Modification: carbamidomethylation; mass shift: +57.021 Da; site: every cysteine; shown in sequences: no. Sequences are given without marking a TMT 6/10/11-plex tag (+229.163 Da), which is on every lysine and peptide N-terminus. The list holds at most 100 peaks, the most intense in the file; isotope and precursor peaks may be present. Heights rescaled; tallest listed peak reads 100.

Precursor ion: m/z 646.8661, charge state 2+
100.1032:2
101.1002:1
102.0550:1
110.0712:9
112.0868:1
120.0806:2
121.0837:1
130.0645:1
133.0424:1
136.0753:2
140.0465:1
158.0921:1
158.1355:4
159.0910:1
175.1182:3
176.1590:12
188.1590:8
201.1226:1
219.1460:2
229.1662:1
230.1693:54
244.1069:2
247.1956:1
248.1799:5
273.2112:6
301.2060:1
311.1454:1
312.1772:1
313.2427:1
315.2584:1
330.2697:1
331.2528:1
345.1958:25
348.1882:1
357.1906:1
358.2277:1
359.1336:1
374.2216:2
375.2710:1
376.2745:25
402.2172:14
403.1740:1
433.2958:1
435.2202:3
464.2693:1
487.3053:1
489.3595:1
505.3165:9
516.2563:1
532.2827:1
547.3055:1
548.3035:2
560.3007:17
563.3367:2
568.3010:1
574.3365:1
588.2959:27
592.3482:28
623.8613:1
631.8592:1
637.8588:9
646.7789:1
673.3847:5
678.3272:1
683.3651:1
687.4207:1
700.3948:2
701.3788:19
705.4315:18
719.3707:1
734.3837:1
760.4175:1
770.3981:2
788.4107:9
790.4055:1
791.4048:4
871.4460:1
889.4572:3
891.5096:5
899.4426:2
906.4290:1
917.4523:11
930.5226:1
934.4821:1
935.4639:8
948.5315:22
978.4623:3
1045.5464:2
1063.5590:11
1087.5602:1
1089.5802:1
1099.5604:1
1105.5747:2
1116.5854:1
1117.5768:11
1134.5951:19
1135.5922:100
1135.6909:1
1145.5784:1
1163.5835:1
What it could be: {"DGWLSEK": "firm"}
Modified residues: only the fixed ones; Monoisotopic mass: 1291.7178 Da; Mass error: -0.1 ppm; Share of listed intensity explained: 55%; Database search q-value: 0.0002; Protein: glutathione transferase (NEMVEDRAFT_v1g226731, A7S182); Location: 44-50; Species: Nematostella vectensis; Observed mass: 1291.718 Da; Order taken from the database: none
Assigned peaks:
- immonium E, 102.0550
- immonium W, 159.0910
- internal LS, 201.1226
- tag ion, 230.1693
- internal GW, 244.1069
- b1, 345.1958
- internal GWL, 357.1906
- a2, 374.2216
- y1, 376.2745
- b2, 402.2172
- y2-H2O, 487.3053
- y2, 505.3165
- a3, 560.3007
- y3-H2O, 574.3365
- b3, 588.2959
- y3, 592.3482
- precursor-H2O++, 637.8588
- a4, 673.3847
- b4-H2O, 683.3651
- y4-H2O, 687.4207
- b4, 701.3788
- y4, 705.4315
- a5, 760.4175
- b5-H2O, 770.3981
- b5, 788.4107
- a6, 889.4572
- y5, 891.5096
- b6-H2O, 899.4426
- b6, 917.4523
- y6-H2O, 930.5226
- y6, 948.5315

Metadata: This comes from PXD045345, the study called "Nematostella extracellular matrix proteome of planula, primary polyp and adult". Sample: Nematostella vectensis. Experimental condition: material: decellularized mesoglea (extracellular matrix). Proteolytic enzyme: trypsin. The experiment used Q Exactive as its mass spectrometer.